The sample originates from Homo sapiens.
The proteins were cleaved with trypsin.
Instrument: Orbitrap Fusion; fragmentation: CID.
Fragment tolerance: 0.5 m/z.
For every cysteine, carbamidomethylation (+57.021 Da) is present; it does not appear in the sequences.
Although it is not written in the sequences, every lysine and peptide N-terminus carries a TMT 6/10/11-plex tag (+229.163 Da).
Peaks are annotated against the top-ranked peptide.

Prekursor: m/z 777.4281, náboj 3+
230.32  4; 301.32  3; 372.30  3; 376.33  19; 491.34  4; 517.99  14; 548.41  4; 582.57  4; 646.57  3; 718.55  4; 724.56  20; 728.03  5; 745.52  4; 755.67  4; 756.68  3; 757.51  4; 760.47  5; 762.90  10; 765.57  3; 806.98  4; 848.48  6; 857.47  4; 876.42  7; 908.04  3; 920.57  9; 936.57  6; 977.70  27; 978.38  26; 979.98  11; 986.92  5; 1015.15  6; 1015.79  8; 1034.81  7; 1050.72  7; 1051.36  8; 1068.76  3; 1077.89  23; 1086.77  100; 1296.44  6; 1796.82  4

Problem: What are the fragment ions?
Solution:
- 376.33: y1 +K
- 491.34: y2 +D
- 1034.81: y4 +WK
- 517.99: y4++
- 582.57: y5++ +E
- 646.57: y6++ +Q
- 728.03: y7++ +Y
- 806.98: y9++ +GT
- 857.47: y10++ +T
- 908.04: y11++ +T
- 936.57: y12++ +G
- 979.98: y13++ +S
- 1015.79: y14++ +A
- 301.32: b1 +A
- 372.30: b2 +A
- 718.55: b6
- 876.42: b8 +GT
- 920.57: b13++
- 977.70: b14++ +D
- 757.51: b7-H2O

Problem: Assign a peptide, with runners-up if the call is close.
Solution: AASGTTGTYQEWKDK (99%)

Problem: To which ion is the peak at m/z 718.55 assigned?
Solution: That peak, m/z 718.55, is b6: the first 6 residues (AASGTT), charge 1+.

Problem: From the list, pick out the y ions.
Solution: y1, y2, y4, y5, y6, y7, y9, y10, y11, y12, y13 and y14.

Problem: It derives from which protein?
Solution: Apolipoprotein B-100 (APOB, P04114), residues 4133 to 4147.